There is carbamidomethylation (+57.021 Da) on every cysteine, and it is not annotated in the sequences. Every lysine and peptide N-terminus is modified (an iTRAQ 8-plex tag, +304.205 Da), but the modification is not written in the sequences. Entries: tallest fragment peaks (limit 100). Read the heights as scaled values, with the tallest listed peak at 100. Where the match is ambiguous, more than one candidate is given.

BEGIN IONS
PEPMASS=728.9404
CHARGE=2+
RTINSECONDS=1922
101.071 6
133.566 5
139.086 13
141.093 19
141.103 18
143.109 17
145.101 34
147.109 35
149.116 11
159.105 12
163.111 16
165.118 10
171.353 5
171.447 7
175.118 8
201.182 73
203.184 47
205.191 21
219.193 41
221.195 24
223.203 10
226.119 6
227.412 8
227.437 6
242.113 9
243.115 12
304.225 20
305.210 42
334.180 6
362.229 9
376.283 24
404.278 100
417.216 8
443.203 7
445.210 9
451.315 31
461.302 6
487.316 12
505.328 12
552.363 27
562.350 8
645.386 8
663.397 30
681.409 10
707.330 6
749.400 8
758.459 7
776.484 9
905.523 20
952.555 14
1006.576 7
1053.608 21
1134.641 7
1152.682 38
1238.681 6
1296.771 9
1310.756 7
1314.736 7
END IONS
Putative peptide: VTGTLETK (99%)
Chemical formula: C50[13C]14H113N15[15N]2O20; Calculated mass: 1455.8758 Da; Bonds covered: 7 of 7; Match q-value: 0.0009; Measured neutral mass: 1455.866 Da; Residues the ladder does not order: none
Peak labels:
b1: 404.28
cleaved tag: 305.21
y1: 451.32
b4: 663.40
y2: 552.36
a1: 376.28
y7: 1053.61
b6: 905.52
y6: 952.56
b2: 505.33
b2-H2O: 487.32
y3: 681.41
b5: 776.48
b4-H2O: 645.39
b3: 562.35
b7: 1006.58
b5-H2O: 758.46

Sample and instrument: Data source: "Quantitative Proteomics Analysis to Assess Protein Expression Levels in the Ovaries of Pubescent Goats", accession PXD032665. Source species: Capra hircus. Ovarian proteins extracted, trypsin digested, iTRAQ labelled and pooled; Easy-nLC 1200 C18 nano-LC (60 min gradient) coupled to Orbitrap Exploris 480, nano-ESI positive, data-dependent acquisition with HCD. The sample: strain: Anhui white goat; material: ovary; itraq mix: prepubertal and pubertal ovaries. For digestion, trypsin was used.